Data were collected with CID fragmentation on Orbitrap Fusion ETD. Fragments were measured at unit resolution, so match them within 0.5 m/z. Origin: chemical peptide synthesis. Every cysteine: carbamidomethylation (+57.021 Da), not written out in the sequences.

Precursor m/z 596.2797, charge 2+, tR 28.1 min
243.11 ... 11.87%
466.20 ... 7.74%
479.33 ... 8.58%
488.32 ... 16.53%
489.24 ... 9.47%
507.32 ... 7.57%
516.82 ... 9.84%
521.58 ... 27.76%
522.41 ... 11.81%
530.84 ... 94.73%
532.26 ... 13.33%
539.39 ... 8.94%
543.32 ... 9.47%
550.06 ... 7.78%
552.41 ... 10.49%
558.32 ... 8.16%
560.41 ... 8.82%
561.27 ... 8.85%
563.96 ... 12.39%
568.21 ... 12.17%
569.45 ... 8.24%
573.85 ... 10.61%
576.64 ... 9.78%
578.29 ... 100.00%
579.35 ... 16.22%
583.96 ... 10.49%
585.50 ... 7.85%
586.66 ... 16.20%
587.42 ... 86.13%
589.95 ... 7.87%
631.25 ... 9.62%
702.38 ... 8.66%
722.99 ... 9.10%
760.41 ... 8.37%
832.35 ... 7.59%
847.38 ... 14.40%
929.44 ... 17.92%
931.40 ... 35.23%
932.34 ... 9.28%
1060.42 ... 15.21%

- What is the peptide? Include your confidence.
  DTQSEDRVEL [very strong]

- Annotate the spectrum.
  y2-18 243.11, b8^2 466.20, y8^2 488.32, b9^2 530.84, b5-18 543.32, b5 561.27, p-18^2 587.42, y5 631.25, y6 760.41, b7 832.35, y7 847.38, b8 931.40, b8 isotope 932.34, b9 1060.42

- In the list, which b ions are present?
  b5, b7, b8 and b9.

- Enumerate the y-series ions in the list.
  y5, y6, y7 and y8.

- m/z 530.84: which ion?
  The ion b9^2 accounts for m/z 530.84: the first 9 residues (DTQSEDRVE), charge 2+.